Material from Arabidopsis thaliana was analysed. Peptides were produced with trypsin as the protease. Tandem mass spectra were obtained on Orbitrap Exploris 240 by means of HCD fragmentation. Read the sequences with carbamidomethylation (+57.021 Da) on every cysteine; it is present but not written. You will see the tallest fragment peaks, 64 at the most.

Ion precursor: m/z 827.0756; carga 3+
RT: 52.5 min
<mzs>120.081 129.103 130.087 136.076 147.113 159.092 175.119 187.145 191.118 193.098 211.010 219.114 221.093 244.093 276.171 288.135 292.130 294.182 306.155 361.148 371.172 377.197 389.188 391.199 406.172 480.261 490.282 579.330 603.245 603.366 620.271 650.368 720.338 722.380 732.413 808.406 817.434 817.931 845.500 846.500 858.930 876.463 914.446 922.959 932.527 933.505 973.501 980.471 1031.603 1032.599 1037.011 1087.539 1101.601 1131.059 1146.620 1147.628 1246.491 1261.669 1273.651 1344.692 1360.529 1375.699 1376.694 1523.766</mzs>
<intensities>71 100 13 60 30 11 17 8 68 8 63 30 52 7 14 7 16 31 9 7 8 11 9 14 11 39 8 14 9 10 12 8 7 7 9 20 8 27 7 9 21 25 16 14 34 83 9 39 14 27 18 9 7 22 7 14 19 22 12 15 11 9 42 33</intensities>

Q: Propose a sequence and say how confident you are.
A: AFSTLDQTGDVAGDKFSSFSTGLK (firm, 99%)

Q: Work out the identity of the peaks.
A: 147.113 [y(1)]; 973.501 [y(9)]; 1101.601 [y(10)]; 1273.651 [y(12)]; 1344.692 [y(13)]; 722.380 [y(14) 2+]; 808.406 [y(16) 2+]; 858.930 [y(17) 2+]; 922.959 [y(18) 2+]; 980.471 [y(19) 2+]; 1037.011 [y(20) 2+]; 1087.539 [y(21) 2+]; 1131.059 [y(22) 2+]; 219.114 [b(2)]; 129.103 [y(1)-H2O]; 130.087 [y(1)-NH3]; 914.446 [y(18)-NH3 2+]; 288.135 [b(3)-H2O]; 389.188 [b(4)-H2O]; 191.118 [a(2)]; 244.093 [AGD internal]; 391.199 [DKF internal]; 120.081 [imm(F)]

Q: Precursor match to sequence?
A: The deviation from the calculated m/z of 827.0711 is +5.4 ppm.

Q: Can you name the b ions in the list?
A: b2.

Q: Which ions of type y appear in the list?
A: y1, y9, y10, y12, y13, y14, y16, y17, y18, y19, y20, y21 and y22.